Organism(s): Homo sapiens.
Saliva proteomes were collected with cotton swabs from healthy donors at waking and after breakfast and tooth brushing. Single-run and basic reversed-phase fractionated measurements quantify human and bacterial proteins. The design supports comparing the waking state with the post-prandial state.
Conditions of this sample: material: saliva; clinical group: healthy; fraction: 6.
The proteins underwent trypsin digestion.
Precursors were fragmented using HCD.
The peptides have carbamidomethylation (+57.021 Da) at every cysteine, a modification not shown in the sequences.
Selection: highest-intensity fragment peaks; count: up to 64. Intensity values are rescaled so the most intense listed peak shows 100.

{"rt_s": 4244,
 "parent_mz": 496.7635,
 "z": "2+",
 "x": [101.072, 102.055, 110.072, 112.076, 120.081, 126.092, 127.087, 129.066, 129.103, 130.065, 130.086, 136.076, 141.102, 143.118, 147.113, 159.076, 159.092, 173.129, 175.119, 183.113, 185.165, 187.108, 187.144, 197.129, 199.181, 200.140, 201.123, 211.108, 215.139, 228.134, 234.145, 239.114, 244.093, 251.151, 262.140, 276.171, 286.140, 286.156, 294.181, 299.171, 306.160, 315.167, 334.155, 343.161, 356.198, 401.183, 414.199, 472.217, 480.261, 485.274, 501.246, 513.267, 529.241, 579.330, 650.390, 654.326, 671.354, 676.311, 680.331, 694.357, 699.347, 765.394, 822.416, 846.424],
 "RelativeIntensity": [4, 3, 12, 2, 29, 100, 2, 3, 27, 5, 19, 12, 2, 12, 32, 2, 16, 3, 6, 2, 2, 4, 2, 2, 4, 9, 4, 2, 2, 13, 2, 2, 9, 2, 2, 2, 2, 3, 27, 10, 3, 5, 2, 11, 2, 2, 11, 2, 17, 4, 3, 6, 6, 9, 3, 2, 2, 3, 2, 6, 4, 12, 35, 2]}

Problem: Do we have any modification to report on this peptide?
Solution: Yes, it carries acetylation on the N-terminus.

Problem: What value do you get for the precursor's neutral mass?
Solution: Using (m/z − 1.00728) × 2, the mass is 991.512 Da.

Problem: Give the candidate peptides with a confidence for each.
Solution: (ac)-KGADVWFK - near certain, 99%

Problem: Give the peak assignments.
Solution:
ion	m/z
y7+	822.416
y1+	147.113
immonium F	120.081
y1-H2O+	129.103
y2+	294.181
y1-NH3+	130.086
y3+	480.261
immonium W	159.092
b2+	228.134
a1+	143.118
y6+	765.394
b4+	414.199
int. GADV	343.161
b3+	299.171
a2+	200.140
y4+	579.330
int. GAD	244.093
y5+	694.357
b5+	513.267
a5+	485.274
b6+	699.347
int. GA-CO	101.072
int. WF-CO	306.160
int. GA	129.066
int. VW	286.156
int. ADVW	472.217
int. DVW	401.183
y2-H2O+	276.171
int. WF	334.155
b2-NH3+	211.108
int. ADV	286.140
a6+	671.354

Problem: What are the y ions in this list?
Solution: y1, y2, y3, y4, y5, y6 and y7.

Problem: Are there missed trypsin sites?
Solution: n = 1; after K1.